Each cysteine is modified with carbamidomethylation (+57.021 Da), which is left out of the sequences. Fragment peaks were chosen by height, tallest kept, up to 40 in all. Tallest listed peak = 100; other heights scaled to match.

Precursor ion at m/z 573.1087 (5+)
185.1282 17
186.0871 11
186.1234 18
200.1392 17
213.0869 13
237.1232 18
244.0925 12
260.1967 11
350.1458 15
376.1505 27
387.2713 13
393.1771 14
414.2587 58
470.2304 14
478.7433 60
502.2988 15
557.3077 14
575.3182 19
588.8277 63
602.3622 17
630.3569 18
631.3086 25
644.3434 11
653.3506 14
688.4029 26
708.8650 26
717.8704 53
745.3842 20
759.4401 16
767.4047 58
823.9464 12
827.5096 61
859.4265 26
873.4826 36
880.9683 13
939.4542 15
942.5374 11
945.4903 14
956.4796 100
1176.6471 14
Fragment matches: {"588.8277": "y10^2+", "827.5096": "y7", "414.2587": "y7^2+", "767.4047": "y13^2+", "717.8704": "y12^2+", "873.4826": "b8", "708.8650": "y12-H2O^2+", "688.4029": "b6", "575.3182": "b5", "185.1282": "internal IA", "602.3622": "y5", "759.4401": "b7", "350.1458": "internal PHD", "557.3077": "b5-H2O", "945.4903": "y16^2+", "653.3506": "y11^2+", "1176.6471": "y10", "213.0869": "internal DP", "880.9683": "y15^2+", "387.2713": "y3", "244.0925": "internal EN", "823.9464": "y14^2+", "942.5374": "y8", "186.0871": "internal AN", "644.3434": "y11-H2O^2+"}
Matches:
* KYPVSIANVENLVEEPHDPKSQVIR	99%
Molecular formula: C127H205N35O40 | Monoisotopic mass: 2860.5083 Da | Protein match: Lon protease homolog, mitochondrial (PIM1, G0S8D7) | Protein positions: 347-371 | Organism: Chaetomium thermophilum | Measured neutral mass: 2860.507 Da

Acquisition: In terms of species, the sample is from Thermochaetoides thermophila. Conditions of this sample: material: purified mitochondrial complex I. Protease used: trypsin. Peptides were fragmented with HCD and the spectra were recorded on Orbitrap Fusion Lumos.